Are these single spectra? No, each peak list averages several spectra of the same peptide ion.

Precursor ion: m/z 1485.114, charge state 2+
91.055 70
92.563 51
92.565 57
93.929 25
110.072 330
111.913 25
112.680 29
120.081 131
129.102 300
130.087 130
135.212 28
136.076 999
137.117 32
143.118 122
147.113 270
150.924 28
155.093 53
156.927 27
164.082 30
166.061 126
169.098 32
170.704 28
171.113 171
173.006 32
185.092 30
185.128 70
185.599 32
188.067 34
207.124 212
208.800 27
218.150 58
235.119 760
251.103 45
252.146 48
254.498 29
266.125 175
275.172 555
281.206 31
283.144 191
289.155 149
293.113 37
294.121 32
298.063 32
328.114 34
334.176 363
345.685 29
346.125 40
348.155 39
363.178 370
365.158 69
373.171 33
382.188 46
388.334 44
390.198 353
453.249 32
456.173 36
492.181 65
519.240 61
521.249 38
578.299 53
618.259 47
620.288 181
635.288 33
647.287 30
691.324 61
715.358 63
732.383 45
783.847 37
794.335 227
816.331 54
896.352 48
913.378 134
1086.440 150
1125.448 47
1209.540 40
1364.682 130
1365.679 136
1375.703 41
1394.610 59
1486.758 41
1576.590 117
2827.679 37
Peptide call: AVYFPHQASNYDPDYDYECATQ[+0.9840]DGAK (confidence 99%)
Formula: C131H177N31O47S
Monoisotopic mass: 2968.2134 Da
Explained intensity: 70%
Identified fragments: 110.072 [imm(H)], 120.081 [imm(F)], 129.102 [y1-H2O], 130.087 [y1-NH3], 136.076 [imm(Y)], 143.118 [a2], 147.113 [y1], 171.113 [b2], 207.124 [int PH-CO], 218.150 [y2], 235.119 [int PH], 266.125 [int HQ], 275.172 [y3], 293.113 [int YE], 328.114 [int DPD], 334.176 [b3], 346.125 [int TQ[+0.9840]D], 363.178 [int PHQ], 373.171 [y4-NH3], 382.188 [int FPH], 390.198 [y4], 519.240 [y5], 521.249 [int PHQAS], 578.299 [b5], 620.288 [y6], 635.288 [int PHQASN], 691.324 [y7], 715.358 [b6], 794.335 [y8], 1086.440 [y10]

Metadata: The sample under study is from Escherichia coli. Fragmentation type: HCD.